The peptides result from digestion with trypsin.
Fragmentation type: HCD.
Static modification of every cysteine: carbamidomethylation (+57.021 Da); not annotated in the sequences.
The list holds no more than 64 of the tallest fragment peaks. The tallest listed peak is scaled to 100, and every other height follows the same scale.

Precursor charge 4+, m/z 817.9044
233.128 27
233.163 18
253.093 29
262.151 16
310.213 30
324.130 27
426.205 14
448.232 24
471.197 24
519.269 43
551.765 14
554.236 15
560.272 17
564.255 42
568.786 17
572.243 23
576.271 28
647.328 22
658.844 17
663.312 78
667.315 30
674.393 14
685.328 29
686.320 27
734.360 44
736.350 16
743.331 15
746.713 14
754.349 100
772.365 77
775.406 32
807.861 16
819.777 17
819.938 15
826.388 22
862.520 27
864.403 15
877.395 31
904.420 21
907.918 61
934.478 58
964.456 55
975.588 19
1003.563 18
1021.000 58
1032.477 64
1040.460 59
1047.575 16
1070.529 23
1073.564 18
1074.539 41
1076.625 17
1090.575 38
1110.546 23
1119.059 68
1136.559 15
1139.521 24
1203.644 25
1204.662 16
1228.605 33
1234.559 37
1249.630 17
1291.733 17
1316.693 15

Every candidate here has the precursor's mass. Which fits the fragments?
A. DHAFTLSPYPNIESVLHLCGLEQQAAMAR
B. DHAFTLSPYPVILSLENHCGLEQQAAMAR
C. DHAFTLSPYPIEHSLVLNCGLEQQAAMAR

The answer is B, DHAFTLSPYPVILSLENHCGLEQQAAMAR. b and y ions matched in the spectrum: 15 for A, 23 for B and 16 for C.

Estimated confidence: high
Ions assigned:
253.09: b2
310.21: int. PVI
324.13: b3
426.21: b8-H2O²⁺
448.23: y4
471.20: b4
519.27: y5
554.24: b5-H2O
572.24: b5
647.33: y6
667.32: b6-H2O
685.33: b6
686.32: y12²⁺
743.33: y13²⁺
754.35: b7-H2O
772.37: b7
807.86: y14²⁺
864.40: y15²⁺
904.42: y8
907.92: y16²⁺
964.46: y17²⁺
1021.00: y18²⁺
1032.48: b9
1070.53: y19²⁺
1074.54: y10
1110.55: y20-NH3²⁺
1119.06: y20²⁺
1228.61: b11
1234.56: y11